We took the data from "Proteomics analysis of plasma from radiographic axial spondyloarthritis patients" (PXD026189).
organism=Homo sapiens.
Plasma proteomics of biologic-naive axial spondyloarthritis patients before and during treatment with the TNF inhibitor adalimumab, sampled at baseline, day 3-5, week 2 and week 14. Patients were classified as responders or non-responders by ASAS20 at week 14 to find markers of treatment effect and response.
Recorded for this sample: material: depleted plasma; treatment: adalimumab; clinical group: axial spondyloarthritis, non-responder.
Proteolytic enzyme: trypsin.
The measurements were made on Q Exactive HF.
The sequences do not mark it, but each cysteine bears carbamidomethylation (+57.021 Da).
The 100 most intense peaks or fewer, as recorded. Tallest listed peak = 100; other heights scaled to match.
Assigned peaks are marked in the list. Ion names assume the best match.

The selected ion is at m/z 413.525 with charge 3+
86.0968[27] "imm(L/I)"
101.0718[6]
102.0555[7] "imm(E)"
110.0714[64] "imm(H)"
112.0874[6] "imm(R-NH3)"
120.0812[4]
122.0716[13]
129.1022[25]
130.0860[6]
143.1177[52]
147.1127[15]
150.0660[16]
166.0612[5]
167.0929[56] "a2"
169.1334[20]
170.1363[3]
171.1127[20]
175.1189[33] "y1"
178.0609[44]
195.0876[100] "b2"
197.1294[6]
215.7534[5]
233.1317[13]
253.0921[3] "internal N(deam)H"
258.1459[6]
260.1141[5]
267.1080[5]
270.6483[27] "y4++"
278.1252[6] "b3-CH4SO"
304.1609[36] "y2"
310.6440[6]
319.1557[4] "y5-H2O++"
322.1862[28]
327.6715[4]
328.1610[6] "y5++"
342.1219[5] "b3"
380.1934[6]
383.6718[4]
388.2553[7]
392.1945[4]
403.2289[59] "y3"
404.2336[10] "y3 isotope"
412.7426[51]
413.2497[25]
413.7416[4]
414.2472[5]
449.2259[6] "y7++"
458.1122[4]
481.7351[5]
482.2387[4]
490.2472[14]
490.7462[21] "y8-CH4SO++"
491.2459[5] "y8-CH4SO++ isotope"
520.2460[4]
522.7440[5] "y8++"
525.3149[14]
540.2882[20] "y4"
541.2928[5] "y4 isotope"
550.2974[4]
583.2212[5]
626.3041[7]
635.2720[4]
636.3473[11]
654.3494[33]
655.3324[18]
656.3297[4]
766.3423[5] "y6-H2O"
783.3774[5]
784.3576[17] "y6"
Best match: GHM(ox)LEN(deam)HVER [0.98]
Mods: oxidation on M3 and deamidation on N6 | Elemental formula: C50H79N17O18S | Share of listed intensity explained: 49% | Bond coverage: 8 of 9 | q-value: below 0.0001 | Protein match: Inter-alpha-trypsin inhibitor heavy chain H1 (ITIH1, P19827) | Residues: 555-564 | Organism: Homo sapiens | Residues whose order the peaks leave open: G1-H2